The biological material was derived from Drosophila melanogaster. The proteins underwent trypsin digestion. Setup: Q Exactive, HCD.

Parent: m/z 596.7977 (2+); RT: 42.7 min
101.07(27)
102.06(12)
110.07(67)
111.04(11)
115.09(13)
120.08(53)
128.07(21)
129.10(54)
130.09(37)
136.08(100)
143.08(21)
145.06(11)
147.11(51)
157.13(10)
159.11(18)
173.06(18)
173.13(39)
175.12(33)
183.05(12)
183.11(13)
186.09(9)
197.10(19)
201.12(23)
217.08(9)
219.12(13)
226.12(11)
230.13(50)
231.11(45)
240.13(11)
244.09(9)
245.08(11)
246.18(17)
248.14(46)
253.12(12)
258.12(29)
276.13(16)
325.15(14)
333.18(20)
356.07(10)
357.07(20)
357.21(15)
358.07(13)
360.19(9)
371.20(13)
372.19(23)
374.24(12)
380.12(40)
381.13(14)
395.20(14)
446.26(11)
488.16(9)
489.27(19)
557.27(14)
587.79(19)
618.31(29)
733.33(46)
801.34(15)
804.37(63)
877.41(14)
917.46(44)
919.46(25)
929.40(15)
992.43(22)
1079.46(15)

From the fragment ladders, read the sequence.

The precursor at m/z 596.7977, charge 2+, has a neutral mass of 1191.581 Da.

From the C-terminus, the y series, with water plus one proton (19.018) as its origin:
y1 147.11: +128.09 = K
y2 246.18: +99.07 = V
y3 374.24: +128.06 = Q
y4 489.27: +115.03 = D
y5 618.31: +129.04 = E
y6 733.33: +115.02 = D
y7 804.37: +71.04 = A
y8 917.46: +113.09 = L/I
Step from the last y ion to MH+: 275.13 = a gap consistent with F + Q, or K + M(+15.99)

From these steps alone: (275.13 Da)LADEDQVK. Any L could be I.

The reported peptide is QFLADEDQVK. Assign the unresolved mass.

Gap 275.13 -> QF (275.127)
Peptide mass: 1191.577 Da (calculated).

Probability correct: 99%
Annotation:
m/z 101.07: a1
m/z 102.06: immonium E
m/z 120.08: immonium F
m/z 129.10: y1-18
m/z 130.09: y1-17
m/z 147.11: y1
m/z 246.18: y2
m/z 248.14: a2
m/z 258.12: b2-18
m/z 276.13: b2
m/z 357.21: y3-17
m/z 371.20: b3-18
m/z 372.19: b3-17
m/z 374.24: y3
m/z 488.16: int. DEDQ
m/z 489.27: y4
m/z 557.27: b5-18
m/z 587.79: precursor-18^2
m/z 618.31: y5
m/z 733.33: y6
m/z 801.34: b7-18
m/z 804.37: y7
m/z 917.46: y8
m/z 929.40: b8-18